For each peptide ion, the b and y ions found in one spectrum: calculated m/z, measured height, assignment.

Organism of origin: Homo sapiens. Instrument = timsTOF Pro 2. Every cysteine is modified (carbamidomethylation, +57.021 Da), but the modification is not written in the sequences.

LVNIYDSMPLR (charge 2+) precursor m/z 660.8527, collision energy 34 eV
[718.355,1.00] [y6] [385.256,0.75] [y3]
[881.419,0.70] [y7] [805.409,0.63] [b7]
[603.328,0.40] [y5] [327.203,0.33] [b3]
[1108.546,0.21] [y9] [603.350,0.16] [b5]

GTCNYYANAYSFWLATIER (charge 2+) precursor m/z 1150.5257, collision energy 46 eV
[589.330,1.00] [y5] [702.414,0.69] [y6]
[596.213,0.57] [b5] [759.277,0.48] [b6]
[304.162,0.47] [y2] [417.246,0.46] [y3]
[1541.775,0.45] [y13] [518.293,0.35] [y4]
[319.107,0.34] [b3] [1285.658,0.27] [y10]
[433.150,0.24] [b4] [888.494,0.23] [y7]
[1356.695,0.23] [y11] [1470.738,0.23] [y12]
[944.357,0.12] [b8] [1035.562,0.12] [y8]
[1122.594,0.12] [y9] [830.314,0.10] [b7]
[1015.394,0.10] [b9]

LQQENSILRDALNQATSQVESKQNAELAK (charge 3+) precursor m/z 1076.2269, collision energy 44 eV
[1120.069,1.00] [b20 2+] [1694.882,0.73] [b15]
[1348.684,0.67] [b24 2+] [1117.585,0.57] [y10]
[1207.635,0.51] [y22 2+] [1381.743,0.47] [b12]
[980.011,0.41] [y18 2+] [988.542,0.20] [y9]

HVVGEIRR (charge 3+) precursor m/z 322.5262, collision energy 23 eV
[630.368,1.00] [y5] [729.437,0.74] [y6]
[222.656,0.67] [y3 2+] [573.347,0.65] [y4]
[393.224,0.50] [b4] [414.756,0.22] [y7 2+]

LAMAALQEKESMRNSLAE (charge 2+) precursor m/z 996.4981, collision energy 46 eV
[458.243,1.00] [b5] [689.358,0.83] [y6]
[828.428,0.83] [b8] [571.327,0.66] [b6]
[1036.473,0.45] [y9] [1164.568,0.45] [y10]
[699.386,0.42] [b7] [1421.669,0.40] [y12]
[1605.790,0.23] [y14] [387.206,0.21] [b4]
[820.398,0.21] [y7] [907.430,0.21] [y8]
[1534.753,0.21] [y13] [1293.610,0.19] [y11]

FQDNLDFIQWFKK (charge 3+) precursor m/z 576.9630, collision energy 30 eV
[1111.594,1.00] [y8] [391.161,0.68] [b3]
[791.407,0.65] [y12 2+] [849.498,0.63] [y6]
[733.315,0.41] [b6] [275.208,0.40] [y2]
[608.355,0.38] [y4] [1224.678,0.36] [y9]
[422.276,0.35] [y3] [727.377,0.35] [y11 2+]
[996.567,0.35] [y7] [669.864,0.24] [y10 2+]
[736.414,0.16] [y5]